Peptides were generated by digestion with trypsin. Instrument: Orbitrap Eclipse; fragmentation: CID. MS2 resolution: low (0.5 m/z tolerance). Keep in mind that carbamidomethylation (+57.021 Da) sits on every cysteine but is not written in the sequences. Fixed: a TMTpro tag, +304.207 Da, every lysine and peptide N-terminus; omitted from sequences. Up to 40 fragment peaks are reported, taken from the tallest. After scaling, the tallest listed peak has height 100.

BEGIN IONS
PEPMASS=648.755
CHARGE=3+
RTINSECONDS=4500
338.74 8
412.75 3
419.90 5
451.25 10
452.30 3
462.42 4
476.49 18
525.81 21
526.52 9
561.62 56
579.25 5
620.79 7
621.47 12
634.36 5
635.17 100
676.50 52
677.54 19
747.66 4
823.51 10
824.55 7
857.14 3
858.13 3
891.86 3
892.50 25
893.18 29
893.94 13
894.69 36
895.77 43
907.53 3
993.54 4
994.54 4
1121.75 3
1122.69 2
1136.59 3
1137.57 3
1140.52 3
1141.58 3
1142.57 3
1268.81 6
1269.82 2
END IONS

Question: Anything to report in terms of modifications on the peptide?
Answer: Modifications to report: none.

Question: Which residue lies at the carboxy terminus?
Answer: Lysine [K].

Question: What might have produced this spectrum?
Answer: KTLVAFPQK
Confidence: 99%

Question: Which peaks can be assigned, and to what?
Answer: 338.74: y3(2+); 419.90: b2(2+); 451.25: y1; 452.30: y1 isotope; 476.49: b3(2+); 525.81: b4(2+); 561.62: b5(2+); 579.25: y2; 635.17: b6(2+); 676.50: y3; 677.54: y3 isotope; 747.66: b8(2+); 823.51: y4; 824.55: y4 isotope; 894.69: y5; 993.54: y6; 1121.75: b5; 1122.69: b5 isotope; 1268.81: b6; 1269.82: b6 isotope

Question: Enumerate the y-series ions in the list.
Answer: y1, y2, y3, y4, y5 and y6.

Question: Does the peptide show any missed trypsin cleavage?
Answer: 1, located after K1.

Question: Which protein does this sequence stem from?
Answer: NADH dehydrogenase (Ubiquinone) flavoprotein 3 (Ndufv3, Q91WP8), residues 119 to 127.